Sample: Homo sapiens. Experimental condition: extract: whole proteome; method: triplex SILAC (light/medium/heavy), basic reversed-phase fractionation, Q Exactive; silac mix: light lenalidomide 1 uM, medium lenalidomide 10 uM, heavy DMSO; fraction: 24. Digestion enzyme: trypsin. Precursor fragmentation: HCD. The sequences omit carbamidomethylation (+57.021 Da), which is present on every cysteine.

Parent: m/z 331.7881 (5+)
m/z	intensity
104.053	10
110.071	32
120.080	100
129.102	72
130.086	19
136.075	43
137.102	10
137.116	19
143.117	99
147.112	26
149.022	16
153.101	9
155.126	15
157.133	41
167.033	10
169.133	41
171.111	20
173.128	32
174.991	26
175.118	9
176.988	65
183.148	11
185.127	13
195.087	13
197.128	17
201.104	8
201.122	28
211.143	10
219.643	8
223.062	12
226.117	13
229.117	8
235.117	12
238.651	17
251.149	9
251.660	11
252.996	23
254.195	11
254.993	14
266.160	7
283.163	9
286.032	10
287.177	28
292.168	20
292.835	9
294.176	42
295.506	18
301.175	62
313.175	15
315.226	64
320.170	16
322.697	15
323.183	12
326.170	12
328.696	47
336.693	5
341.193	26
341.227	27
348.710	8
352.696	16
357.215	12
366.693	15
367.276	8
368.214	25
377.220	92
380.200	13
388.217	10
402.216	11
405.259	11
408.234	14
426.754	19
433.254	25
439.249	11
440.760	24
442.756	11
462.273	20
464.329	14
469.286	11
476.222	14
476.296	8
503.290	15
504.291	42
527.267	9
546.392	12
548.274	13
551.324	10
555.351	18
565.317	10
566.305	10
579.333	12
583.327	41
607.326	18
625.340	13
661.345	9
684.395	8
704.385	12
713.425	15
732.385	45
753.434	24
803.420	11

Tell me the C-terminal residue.
The residue is lysine (K).

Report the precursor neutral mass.
1653.904 Da [(m/z − 1.00728) × 5].

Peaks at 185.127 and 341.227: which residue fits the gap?
Subtraction gives 156.100, which matches the residue mass of arginine (R) (156.101).

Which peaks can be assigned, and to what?
147.112 (y1); 341.193 (y3); 469.286 (y4); 583.327 (y5); 292.168 (y5++); 348.710 (y6++); 753.434 (y7); 377.220 (y7++); 426.754 (y8++); 462.273 (y9++); 185.127 (b2); 341.227 (b3); 504.291 (b4); 301.175 (b5++); 732.385 (b6); 366.693 (b6++); 803.420 (b7); 402.216 (b7++); 129.102 (y1-H2O); 130.086 (y1-NH3); 266.160 (y2-H2O); 323.183 (y3-H2O); 566.305 (y5-NH3); 157.133 (a2); 476.296 (a4); 704.385 (a6); 433.254 (int. LRY); 104.053 (immonium M); 110.071 (immonium H); 136.075 (immonium Y)

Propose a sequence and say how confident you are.
ALRYPMAVGLNKGHK (prob. 99%)